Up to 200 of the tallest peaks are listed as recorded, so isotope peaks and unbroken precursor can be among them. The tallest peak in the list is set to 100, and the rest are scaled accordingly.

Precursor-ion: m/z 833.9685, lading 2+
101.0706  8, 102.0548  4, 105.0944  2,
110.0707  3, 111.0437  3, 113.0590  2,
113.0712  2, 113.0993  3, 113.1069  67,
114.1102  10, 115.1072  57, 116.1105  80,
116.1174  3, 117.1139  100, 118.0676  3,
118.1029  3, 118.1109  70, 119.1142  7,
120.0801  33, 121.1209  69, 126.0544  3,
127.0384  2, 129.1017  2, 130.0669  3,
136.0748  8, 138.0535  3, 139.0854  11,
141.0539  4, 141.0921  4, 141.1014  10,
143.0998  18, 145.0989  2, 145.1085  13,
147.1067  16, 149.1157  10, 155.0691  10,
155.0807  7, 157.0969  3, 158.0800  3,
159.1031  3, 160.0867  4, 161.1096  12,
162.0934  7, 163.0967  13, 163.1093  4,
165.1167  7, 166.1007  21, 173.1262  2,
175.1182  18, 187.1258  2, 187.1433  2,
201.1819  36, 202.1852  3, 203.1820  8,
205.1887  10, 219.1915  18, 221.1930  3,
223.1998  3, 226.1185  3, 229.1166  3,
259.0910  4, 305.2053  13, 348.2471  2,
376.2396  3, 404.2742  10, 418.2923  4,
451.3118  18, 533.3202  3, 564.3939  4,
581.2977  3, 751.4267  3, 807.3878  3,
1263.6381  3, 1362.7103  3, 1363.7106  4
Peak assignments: 102.0548 (E immonium), 113.1069 (reporter ion), 114.1102 (reporter ion), 115.1072 (reporter ion), 116.1105 (reporter ion), 116.1174 (reporter ion), 117.1139 (reporter ion), 118.1029 (reporter ion), 118.1109 (reporter ion), 119.1142 (reporter ion), 121.1209 (reporter ion), 175.1182 (y1), 404.2742 (b1), 533.3202 (b2), 581.2977 (y5), 807.3878 (y7), 1263.6381 (y11)
Match: (itraq8)-VELTLPEGFTTR (strong, 90%)
Modified residues: an iTRAQ 8-plex tag on the N-terminus
Calculated mass: 1665.9244 Da
Error: -1.2 ppm
Bonds covered: 5 of 11
Measured neutral mass: 1665.922 Da
Order not shown by the fragments: L3-L5, P6-E7, G8-T11

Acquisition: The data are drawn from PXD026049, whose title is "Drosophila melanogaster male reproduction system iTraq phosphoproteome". The specimen is from Drosophila melanogaster. Sample conditions: material: male reproductive system (testis, accessory gland, ejaculatory duct, ejaculatory bulb); extract: TiO2 phosphopeptide enrichment; mixed conditions: Wolbachia wMel-infected and uninfected males, 3 replicates each. Proteolysis: trypsin. Recorded with HCD fragmentation (instrument: Q Exactive HF).